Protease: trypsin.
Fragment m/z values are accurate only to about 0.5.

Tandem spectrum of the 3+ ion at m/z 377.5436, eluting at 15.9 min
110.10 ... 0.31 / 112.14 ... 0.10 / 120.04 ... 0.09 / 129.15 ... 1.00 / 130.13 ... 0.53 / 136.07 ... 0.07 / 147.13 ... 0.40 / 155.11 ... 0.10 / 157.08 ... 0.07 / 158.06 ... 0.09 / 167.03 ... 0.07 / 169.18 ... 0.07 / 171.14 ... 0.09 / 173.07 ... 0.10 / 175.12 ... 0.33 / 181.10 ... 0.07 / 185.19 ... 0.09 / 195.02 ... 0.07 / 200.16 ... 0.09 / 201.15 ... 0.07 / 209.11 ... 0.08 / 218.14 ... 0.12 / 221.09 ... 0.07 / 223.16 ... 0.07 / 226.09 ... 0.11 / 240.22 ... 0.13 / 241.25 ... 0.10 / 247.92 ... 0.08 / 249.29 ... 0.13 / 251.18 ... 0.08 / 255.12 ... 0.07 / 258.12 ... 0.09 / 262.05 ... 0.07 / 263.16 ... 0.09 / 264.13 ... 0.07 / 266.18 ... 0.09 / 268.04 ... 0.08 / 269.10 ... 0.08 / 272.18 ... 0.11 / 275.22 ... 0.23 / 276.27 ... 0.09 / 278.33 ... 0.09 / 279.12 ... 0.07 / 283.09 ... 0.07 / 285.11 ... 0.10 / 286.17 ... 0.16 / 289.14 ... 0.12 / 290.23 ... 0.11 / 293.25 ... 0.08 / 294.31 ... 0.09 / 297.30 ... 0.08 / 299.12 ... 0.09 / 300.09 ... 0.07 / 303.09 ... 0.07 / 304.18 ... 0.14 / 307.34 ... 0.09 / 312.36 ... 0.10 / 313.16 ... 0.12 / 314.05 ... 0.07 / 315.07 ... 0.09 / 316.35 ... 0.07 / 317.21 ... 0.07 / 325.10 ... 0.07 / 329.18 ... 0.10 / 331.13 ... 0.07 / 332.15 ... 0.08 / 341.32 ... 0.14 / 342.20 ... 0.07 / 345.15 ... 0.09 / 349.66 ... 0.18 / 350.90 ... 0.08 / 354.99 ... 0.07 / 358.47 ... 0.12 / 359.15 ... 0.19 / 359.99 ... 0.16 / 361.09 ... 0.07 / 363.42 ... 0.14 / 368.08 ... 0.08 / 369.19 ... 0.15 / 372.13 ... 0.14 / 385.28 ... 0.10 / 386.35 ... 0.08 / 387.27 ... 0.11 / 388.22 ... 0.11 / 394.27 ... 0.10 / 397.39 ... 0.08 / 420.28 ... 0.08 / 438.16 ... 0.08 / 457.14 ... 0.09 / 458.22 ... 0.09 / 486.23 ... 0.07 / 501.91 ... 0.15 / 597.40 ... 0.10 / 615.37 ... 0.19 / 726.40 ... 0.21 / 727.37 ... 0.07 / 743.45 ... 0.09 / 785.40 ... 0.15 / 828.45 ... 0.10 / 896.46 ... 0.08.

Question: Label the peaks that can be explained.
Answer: y1 at 147.13 | y2 at 218.14 | y3 at 275.22 | y7 2+ at 359.15 | y9 2+ at 501.91 | b2 at 258.12 | b4 2+ at 272.18 | b6 at 743.45 | y1-H2O at 129.15

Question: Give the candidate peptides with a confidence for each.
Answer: KEREAELGAK [0.99]

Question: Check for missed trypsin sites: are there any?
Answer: Missed after K1 and R3; count 2.

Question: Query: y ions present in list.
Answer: y1, y2, y3, y7 and y9.

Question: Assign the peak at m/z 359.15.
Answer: For m/z 359.15, the assignment is y7 2+: the last 7 residues (EAELGAK), charge 2+.